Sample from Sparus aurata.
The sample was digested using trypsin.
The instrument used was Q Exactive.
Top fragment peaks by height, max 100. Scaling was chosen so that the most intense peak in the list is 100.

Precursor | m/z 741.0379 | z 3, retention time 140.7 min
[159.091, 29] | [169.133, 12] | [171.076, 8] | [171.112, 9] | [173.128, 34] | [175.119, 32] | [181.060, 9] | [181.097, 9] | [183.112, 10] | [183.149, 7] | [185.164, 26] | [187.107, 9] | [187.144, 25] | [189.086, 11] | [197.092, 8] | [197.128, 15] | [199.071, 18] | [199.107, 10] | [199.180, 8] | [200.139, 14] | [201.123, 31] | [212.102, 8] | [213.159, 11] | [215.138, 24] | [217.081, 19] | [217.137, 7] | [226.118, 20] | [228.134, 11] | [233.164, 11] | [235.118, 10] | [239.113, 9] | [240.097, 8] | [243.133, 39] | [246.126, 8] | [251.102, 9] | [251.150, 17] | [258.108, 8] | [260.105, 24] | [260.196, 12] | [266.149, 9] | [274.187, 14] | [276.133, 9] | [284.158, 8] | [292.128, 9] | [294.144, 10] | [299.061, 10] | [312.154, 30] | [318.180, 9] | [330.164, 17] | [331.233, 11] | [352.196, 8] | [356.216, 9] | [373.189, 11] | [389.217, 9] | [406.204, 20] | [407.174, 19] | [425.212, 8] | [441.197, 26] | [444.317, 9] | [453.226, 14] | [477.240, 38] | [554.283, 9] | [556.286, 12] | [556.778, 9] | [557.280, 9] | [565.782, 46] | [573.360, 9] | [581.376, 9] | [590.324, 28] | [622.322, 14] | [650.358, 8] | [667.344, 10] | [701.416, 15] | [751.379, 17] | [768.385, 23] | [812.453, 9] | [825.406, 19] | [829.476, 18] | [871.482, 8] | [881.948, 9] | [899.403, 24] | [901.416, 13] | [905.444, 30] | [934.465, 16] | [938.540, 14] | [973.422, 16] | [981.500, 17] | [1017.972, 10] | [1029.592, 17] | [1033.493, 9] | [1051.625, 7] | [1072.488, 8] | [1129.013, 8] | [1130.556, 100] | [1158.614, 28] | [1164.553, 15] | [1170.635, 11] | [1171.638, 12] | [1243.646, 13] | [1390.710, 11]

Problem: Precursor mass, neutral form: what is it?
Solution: The calculation (m/z − 1.00728) × 3 returns 2220.092 Da.

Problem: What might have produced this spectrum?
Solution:
* ESLELMQFLPQHTIESYR: 99%

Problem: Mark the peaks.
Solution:
  1130.556 y9
  565.782 y9^2
  175.119 y1
  905.444 y7
  312.154 b3-18
  441.197 b4-18
  768.385 y6
  217.081 b2
  825.406 y13^2
  407.174 int MQF
  199.071 b2-18
  330.164 b3
  751.379 y12-17^2
  453.226 y7^2
  622.322 y10^2
  1243.646 y10
  1390.710 y11
  373.189 int LMQ
  189.086 a2
  667.344 y5
  389.217 int QFL
  557.280 y9-18^2 isotope
  881.948 y14^2
  556.778 y9-18^2
  356.216 int LEL
  554.283 b5-18
  1033.493 y8
  352.196 int HTI
  425.212 y3

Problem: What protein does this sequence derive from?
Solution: Tumor protein 63 (p63) (TP63, A0A671UWB9), residues 418 to 435.

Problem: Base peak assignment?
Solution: m/z 1130.556 = y9; the last 9 residues (PQHTIESYR), charge 1+.